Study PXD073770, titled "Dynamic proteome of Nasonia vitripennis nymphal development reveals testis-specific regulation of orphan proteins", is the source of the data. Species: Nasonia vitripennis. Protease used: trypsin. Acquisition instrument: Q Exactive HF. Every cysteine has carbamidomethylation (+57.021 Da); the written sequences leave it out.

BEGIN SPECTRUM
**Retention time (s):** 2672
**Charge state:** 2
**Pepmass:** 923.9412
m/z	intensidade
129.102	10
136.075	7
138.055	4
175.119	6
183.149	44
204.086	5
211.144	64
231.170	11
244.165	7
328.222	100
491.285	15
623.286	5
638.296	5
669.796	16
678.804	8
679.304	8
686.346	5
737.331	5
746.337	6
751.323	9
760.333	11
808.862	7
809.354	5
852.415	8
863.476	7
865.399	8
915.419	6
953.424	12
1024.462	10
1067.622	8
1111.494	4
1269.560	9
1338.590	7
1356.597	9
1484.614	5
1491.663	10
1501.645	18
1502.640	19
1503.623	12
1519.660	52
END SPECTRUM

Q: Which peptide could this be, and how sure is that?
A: NKENHCGIASSASYPLV - 99%

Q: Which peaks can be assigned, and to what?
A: 136.075 = Y immonium, 183.149 = internal PL-CO, 211.144 = internal PL, 231.170 = y2, 328.222 = y3, 491.285 = y4, 623.286 = b5, 669.796 = b13-H2O^2, 678.804 = b13^2, 679.304 = b13^2+i, 751.323 = b14-H2O^2, 760.333 = b14^2, 808.862 = b15^2, 865.399 = b16^2, 915.419 = parent-NH3^2, 953.424 = b8, 1024.462 = b9, 1111.494 = b10, 1269.560 = b12, 1338.590 = b13-H2O, 1356.597 = b13, 1491.663 = a14, 1501.645 = b14-H2O, 1502.640 = b14-NH3, 1519.660 = b14

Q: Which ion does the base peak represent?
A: The ion at m/z 328.222 is y3, corresponding to the last 3 residues (PLV), charge 1+.